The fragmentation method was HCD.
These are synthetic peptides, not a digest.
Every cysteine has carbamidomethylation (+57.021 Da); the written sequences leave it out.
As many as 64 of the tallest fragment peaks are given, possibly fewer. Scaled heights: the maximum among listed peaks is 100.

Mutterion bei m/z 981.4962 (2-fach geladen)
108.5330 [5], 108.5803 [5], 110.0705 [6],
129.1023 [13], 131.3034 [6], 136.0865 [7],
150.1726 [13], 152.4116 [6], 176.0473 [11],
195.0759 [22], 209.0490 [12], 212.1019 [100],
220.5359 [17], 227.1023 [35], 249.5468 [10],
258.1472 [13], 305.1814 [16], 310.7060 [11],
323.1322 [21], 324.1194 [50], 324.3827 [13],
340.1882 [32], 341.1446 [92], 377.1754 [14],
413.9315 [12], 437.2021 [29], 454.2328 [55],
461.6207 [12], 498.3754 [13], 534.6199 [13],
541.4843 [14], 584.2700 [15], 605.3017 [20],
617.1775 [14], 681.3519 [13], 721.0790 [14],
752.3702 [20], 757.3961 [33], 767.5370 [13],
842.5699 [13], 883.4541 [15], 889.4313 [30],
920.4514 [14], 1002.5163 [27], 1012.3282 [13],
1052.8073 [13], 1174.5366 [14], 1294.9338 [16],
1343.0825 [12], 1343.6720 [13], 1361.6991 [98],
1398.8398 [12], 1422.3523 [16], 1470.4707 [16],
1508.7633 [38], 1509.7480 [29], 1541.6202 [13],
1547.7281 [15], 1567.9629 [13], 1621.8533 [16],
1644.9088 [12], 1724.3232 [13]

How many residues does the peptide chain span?
Number of residues: 16.

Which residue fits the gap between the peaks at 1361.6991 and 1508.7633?
Gap of 147.0642 observed, consistent with residue mass 147.0684 for phenylalanine (F).

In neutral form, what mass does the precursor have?
The value is 1960.978 Da, the product of (m/z − 1.00728) and 2.

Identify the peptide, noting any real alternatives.
NPELFPYVLHFYHTGK [0.99]

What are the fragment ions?
y3 +TGK 305.18
y5 +YH 605.30
y6 +F 752.37
y7 +H 889.43
y8 +L 1002.52
y11 +PYV 1361.70
y11²⁺ 681.35
y12 +F 1508.76
y13 +L 1621.85
b2 +NP 212.10
b3 +E 341.14
b4 +L 454.23
y1-H2O 129.10
y11-H2O 1343.67
b2-NH3 195.08
b3-H2O 323.13
b3-NH3 324.12
b4-NH3 437.20
b5-NH3 584.27
internal PE 227.10
internal PEL 340.19
internal PYVLHF 757.40
Imm-H 110.07

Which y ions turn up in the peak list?
y3, y5, y6, y7, y8, y11, y12 and y13.

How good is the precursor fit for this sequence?
A theoretical m/z of 981.4991 puts the error at -2.9 ppm.

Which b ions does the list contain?
b2, b3 and b4.

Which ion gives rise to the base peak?
Ion b2 is the peak at m/z 212.1019: the first 2 residues (NP), charge 1+.